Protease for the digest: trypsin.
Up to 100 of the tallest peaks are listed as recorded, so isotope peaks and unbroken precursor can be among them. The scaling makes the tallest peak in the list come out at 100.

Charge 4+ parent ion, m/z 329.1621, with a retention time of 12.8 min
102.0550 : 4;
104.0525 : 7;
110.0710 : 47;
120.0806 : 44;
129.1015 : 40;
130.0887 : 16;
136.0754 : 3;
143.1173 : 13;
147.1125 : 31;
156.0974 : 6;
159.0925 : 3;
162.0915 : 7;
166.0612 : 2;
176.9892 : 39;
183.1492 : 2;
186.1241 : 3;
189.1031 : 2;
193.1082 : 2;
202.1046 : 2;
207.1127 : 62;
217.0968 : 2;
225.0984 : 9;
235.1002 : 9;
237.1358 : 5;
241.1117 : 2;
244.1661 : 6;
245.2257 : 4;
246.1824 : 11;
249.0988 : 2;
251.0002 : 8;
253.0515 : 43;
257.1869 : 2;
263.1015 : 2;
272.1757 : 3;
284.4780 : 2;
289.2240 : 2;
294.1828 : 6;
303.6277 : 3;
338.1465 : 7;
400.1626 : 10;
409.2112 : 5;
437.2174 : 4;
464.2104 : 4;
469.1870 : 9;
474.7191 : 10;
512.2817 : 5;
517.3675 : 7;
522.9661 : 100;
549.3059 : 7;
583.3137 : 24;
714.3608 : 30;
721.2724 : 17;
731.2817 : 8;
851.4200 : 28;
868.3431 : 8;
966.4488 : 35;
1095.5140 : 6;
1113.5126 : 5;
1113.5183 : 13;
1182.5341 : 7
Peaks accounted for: 147.1125 y1, 246.1824 y2, 512.2817 y4, 583.3137 y5, 714.3608 y6, 851.4200 y7, 284.4780 y7^3+, 966.4488 y8, 1113.5126 y9, 129.1015 y1-18, 130.0887 y1-17, 474.7191 y8-18^2+, 1095.5140 y9-18, 1182.5341 y10-18, 338.1465 internal-AEH, 400.1626 internal-FDH, 437.2174 internal-AEHV, 469.1870 internal-HMAE, 102.0550 E immonium, 104.0525 M immonium, 110.0710 H immonium, 120.0806 F immonium
Candidate: LSFDHMAEHVK
Posterior probability: 99%
Monoisotopic mass: 1312.6234 Da | Error: -3.1 ppm | Intensity explained: 48% | Bonds covered: 8 of 10 | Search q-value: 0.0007